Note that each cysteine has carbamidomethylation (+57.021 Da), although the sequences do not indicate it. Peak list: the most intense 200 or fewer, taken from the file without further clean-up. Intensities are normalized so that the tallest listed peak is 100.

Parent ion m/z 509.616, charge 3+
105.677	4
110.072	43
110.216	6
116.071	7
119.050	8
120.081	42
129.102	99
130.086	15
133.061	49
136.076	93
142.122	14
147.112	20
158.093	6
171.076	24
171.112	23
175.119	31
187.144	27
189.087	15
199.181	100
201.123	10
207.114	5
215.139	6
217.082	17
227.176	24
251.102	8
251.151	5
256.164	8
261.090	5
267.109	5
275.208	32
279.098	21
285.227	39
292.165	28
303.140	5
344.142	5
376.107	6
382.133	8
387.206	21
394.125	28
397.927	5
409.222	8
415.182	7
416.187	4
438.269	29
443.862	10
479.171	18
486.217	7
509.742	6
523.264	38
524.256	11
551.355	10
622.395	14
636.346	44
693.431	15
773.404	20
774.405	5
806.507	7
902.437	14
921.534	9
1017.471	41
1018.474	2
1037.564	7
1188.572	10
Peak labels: 175.119 -> y1 +R, 409.222 -> y3 +AY, 523.264 -> y4 +N, 636.346 -> y5 +L, 773.404 -> y6 +H, 387.206 -> y6++, 902.437 -> y7 +E, 1017.471 -> y8 +D, 227.176 -> b2 +LL, 158.093 -> y1-NH3, 199.181 -> a2, 382.133 -> internal DEH, 415.182 -> internal GIDE, 110.072 -> imm(H), 136.076 -> imm(Y), 416.187 -> internal GIDE M+1, 774.405 -> y6 M+1, 1018.474 -> y8 M+1
Putative peptide: LLIGIDEHLNAYR
Probability: 99%
Mods: none
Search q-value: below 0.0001
Protein: N-acetyltransferase domain-containing protein (FUT82_12740, A0A0B7GXI5)
Protein positions: 72-84

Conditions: The sample: material: cell pellet. The enzyme used for digestion was trypsin. Instrument of acquisition: Q Exactive.